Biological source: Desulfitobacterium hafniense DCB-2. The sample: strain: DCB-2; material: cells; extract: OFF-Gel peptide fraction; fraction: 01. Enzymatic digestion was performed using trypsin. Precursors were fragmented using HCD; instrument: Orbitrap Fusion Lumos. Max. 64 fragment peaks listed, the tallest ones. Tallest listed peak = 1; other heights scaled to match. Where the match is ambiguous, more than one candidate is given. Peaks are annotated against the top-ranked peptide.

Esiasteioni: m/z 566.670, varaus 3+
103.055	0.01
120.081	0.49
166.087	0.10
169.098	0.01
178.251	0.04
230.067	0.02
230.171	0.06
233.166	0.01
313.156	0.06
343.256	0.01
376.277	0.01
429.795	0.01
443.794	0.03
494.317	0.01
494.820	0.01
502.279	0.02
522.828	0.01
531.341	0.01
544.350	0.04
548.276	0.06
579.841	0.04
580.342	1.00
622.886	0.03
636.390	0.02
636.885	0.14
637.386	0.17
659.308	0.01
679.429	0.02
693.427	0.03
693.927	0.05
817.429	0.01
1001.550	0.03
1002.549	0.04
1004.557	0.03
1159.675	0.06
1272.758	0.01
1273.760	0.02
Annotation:
166.087 y(1)
313.156 y(2)
343.256 b(1)
443.794 b(4)^2
494.317 b(5)^2
522.828 b(6)^2
1159.675 b(7)
580.342 b(7)^2
1272.758 b(8)
636.885 b(8)^2
693.427 b(9)^2
120.081 Imm-F
230.171 whole tag
494.820 b(5)^2 isotope
637.386 b(8)^2 isotope
693.927 b(9)^2 isotope
1273.760 b(8) isotope
Sequence: (+229.16)-LK(+229.16)GETGDILFF
Match confidence: confident
Modifications: a TMT 6/10/11-plex tag on the N-terminus and a TMT 6/10/11-plex tag on K2
Molecular formula: C75[13C]8H130N14[15N]2O21
Theoretical neutral mass: 1696.9806 Da
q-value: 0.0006
Protein match: Aspartate--tRNA(Asp/Asn) ligase (aspS, B8FQR6)
Residues: 384-394
Taxon: Desulfitobacterium hafniense
Peptide ends: one end was not made by the enzyme
Stretches of unproven order: K2-E4